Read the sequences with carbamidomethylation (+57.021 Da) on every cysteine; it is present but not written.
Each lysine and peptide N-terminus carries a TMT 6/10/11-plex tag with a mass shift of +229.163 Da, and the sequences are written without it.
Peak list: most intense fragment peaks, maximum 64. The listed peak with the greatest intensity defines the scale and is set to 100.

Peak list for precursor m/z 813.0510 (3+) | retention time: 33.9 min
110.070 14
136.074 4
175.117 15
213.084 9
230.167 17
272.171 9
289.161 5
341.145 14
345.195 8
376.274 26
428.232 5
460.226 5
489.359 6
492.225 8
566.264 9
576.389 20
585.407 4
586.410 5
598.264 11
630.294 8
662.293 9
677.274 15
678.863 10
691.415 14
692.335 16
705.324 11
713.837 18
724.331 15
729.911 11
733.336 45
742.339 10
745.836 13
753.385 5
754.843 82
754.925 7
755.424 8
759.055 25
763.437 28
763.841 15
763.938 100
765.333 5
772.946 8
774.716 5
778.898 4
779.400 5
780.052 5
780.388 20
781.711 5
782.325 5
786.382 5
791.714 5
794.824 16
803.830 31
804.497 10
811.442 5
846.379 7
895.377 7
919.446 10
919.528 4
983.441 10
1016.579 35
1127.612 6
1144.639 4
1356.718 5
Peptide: M[Oxidation]N[Deamidated]GS[Phospho]LDHPDQPDIDSIK 90%
Mods: oxidation on M1, deamidation on N2 and phosphorylation on S4
Monoisotopic mass: 2436.1286 Da
Mass error: +1.1 ppm
Intensity explained: 29%
Organism: Danio rerio
Residues the ladder does not order: M1-H7, P8-D9
Peak labels:
imm(H)	110.070
cleaved tag	230.167
internal PDQ	341.145
y1	376.274
b2-CH4SO	428.232
y2	489.359
y3	576.389
b9-H3PO4(2+)	598.264
b10-H3PO4(2+)	662.293
y10(2+)	678.863
y4	691.415
b5-CH4SO	765.333
p-H3PO4(3+)	780.388
p-CH4SO(3+)	791.714
y5	804.497
b6-H3PO4	846.379
y6	919.528
b7-H3PO4	983.441
y7	1016.579
y8-NH3	1127.612
y8	1144.639
y10	1356.718

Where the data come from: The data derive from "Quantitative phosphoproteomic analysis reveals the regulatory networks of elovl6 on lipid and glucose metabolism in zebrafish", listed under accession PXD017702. The sample was sourced from Danio rerio. The study asks how loss of the fatty acid elongase elovl6 rewires lipid and glucose metabolism in zebrafish liver. Livers of wild-type and elovl6 knockout fish (three fish pooled per sample, three samples per genotype) were analysed by transcriptomics, TMT proteomics and TMT phosphoproteomics. These runs are high-pH fractions of one TMT-labelled, phosphopeptide-enriched pool holding both genotypes. Experimental condition: material: liver; extract: IMAC phosphopeptide enrichment; tmt mix: wild type and elovl6 knockout livers. The protease here was trypsin. Instrument: Q Exactive Plus, HCD.